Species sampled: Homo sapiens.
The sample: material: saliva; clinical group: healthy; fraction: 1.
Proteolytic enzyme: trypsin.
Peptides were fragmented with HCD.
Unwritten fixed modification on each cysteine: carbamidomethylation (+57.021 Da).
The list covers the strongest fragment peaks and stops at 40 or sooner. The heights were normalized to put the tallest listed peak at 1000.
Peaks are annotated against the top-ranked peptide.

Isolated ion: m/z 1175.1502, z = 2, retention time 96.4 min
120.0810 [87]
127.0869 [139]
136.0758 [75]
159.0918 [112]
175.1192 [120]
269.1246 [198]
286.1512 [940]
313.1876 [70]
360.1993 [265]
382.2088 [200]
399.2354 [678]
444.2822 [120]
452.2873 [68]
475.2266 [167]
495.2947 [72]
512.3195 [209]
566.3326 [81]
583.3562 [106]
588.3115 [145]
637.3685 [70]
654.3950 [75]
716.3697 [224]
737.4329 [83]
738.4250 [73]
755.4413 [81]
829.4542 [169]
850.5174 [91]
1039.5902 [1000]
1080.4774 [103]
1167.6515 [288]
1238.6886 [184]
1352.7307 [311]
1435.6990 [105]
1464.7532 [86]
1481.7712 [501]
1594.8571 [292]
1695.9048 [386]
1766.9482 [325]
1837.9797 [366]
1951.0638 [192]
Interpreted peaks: 175.1192 = y(1), 360.1993 = y(3), 475.2266 = y(4), 588.3115 = y(5), 716.3697 = y(6), 829.4542 = y(7), 1039.5902 = y(9), 1167.6515 = y(10), 1238.6886 = y(11), 1352.7307 = y(12), 1481.7712 = y(13), 1594.8571 = y(14), 1695.9048 = y(15), 1766.9482 = y(16), 1837.9797 = y(17), 1951.0638 = y(18), 286.1512 = b(2), 399.2354 = b(3), 512.3195 = b(4), 583.3562 = b(5), 654.3950 = b(6), 755.4413 = b(7), 1464.7532 = y(13)-NH3, 269.1246 = b(2)-NH3, 382.2088 = b(3)-NH3, 495.2947 = b(4)-NH3, 566.3326 = b(5)-NH3, 637.3685 = b(6)-NH3, 737.4329 = b(7)-H2O, 850.5174 = b(8)-H2O, 452.2873 = QPIL internal
Best hit: [+43.0058]-NKIIAATIENAQPILQIDNAR (0.90); alternatively NK[+43.0058]IIAATIENAQPILQIDNAR (0.05)
Modifications: carbamylation on the N-terminus; Chemical formula: C101H173N31O33; Mass error: +2.0 ppm; Matched intensity: 90%; Backbone bonds with an ion: 17 of 20; Protein: Keratin, type I cytoskeletal 16 (KRT16, P08779); Location: 176-196; Precursor neutral mass: 2348.286 Da; Order not shown by the fragments: N1-K2, P13-I14, N19-A20